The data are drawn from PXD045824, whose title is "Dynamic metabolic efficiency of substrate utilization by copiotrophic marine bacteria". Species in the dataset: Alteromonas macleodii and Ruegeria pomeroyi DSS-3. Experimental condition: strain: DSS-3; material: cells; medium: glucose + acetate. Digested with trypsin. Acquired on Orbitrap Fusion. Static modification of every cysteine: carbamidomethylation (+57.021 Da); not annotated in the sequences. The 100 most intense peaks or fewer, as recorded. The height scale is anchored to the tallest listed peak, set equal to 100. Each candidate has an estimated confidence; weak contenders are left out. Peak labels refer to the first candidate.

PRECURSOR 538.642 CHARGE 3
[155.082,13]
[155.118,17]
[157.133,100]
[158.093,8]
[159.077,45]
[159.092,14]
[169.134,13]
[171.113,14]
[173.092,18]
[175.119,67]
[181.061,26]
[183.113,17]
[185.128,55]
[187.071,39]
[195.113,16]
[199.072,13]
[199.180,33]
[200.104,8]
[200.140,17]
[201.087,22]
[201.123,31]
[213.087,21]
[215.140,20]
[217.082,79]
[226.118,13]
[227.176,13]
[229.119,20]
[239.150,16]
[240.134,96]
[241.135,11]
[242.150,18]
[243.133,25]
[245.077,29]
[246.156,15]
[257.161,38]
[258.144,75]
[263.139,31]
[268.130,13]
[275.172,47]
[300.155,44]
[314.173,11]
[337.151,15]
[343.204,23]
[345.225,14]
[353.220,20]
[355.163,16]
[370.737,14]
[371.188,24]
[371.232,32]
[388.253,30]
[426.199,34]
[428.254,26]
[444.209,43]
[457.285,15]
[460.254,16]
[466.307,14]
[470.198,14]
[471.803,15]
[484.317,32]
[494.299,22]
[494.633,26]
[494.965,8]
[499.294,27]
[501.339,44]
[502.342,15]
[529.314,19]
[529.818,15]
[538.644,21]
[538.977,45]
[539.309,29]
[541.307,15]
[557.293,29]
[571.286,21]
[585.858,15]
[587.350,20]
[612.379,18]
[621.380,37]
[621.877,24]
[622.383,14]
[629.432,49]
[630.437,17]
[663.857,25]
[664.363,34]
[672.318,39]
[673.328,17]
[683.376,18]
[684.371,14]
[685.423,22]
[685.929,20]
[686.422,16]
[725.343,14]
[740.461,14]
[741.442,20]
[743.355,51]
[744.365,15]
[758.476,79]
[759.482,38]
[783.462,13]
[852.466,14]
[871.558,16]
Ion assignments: 275.172 -> y2 +QK, 388.253 -> y3 +I, 501.339 -> y4 +L, 629.432 -> y5 +K, 758.476 -> y6 +E, 871.558 -> y7 +I, 471.803 -> y8²⁺ +A, 529.314 -> y9²⁺ +D, 585.858 -> y10²⁺ +L, 621.380 -> y11²⁺ +A, 685.423 -> y12²⁺ +K, 457.285 -> y12³⁺, 245.077 -> b2 +DE, 444.209 -> b4 +KA, 557.293 -> b5 +L, 672.318 -> b6 +D, 743.355 -> b7 +A, 257.161 -> y2-H2O, 258.144 -> y2-NH3, 371.232 -> y3-NH3, 484.317 -> y4-NH3, 740.461 -> y6-H2O, 741.442 -> y6-NH3, 370.737 -> y6-H2O²⁺, 612.379 -> y11-H2O²⁺, 355.163 -> b3-H2O, 426.199 -> b4-H2O, 725.343 -> b7-H2O, 217.082 -> a2, 538.644 -> precursor³⁺, 300.155 -> ALD internal, 314.173 -> AIE internal, 502.342 -> y4 M+1, 529.818 -> y9²⁺ M+1, 621.877 -> y11²⁺ M+1, 622.383 -> y11²⁺ M+2, 630.437 -> y5 M+1, 685.929 -> y12²⁺ M+1, 744.365 -> b7 M+1, 759.482 -> y6 M+1
Ranking:
- DEKALDAIEKLIQK, 0.99
Modified residues: none; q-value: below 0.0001; Source protein: DEAD-box ATP-dependent RNA helicase RhpA (rhlE, Q5LTH1); Position in protein: 360-373; Order taken from the database: D1-E2, Q13-K14